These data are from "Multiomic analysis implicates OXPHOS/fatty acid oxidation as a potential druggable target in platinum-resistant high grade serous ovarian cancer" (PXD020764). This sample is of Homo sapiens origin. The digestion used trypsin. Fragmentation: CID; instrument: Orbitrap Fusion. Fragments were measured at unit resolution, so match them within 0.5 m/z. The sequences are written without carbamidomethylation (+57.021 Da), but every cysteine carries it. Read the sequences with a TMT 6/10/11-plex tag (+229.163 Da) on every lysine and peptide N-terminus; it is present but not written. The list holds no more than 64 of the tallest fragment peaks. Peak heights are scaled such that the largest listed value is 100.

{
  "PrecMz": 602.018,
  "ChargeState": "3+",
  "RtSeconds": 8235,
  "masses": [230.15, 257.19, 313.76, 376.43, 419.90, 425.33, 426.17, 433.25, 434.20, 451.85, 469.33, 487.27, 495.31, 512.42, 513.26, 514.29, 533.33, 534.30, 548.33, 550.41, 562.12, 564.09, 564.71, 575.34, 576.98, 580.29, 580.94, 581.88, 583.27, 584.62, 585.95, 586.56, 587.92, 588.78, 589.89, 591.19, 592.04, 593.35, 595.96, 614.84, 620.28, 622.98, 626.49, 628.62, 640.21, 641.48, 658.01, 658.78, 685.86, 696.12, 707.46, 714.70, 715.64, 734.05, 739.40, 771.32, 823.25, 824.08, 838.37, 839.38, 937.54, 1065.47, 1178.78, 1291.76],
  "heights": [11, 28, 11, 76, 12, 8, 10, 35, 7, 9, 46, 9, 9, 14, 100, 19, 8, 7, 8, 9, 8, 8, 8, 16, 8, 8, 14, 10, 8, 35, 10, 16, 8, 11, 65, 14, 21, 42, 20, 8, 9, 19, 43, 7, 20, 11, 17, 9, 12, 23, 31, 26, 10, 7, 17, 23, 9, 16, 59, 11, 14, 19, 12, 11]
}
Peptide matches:
- FCGLMVQLLHK | 0.99
Chemical formula: C77[13C]8H140N18[15N]2O18S2
Intensity explained: 52%
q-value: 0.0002
Protein match: Ribosomal RNA small subunit methyltransferase NEP1 (EMG1, Q92979)
Position in protein: 133-143
Protein's organism: Homo sapiens
Measured neutral mass: 1803.032 Da
Stretches of unproven order: F1-L4
Marked peaks: y2 2+ at 257.19; y3 2+ at 313.76; y1 at 376.43; b5 2+ at 419.90; b6 2+ at 469.33; y2-H2O at 495.31; y2 at 513.26; y2 M+1 at 514.29; b7 2+ at 533.33; b8-H2O 2+ at 580.94; b8 2+ at 589.89; y3 at 626.49; b4 at 707.46; y10 2+ or b10 2+ at 714.70; y4 at 739.40; b5 at 838.37; b5 M+1 at 839.38; b6 at 937.54; b7 at 1065.47; b8 at 1178.78; b9 at 1291.76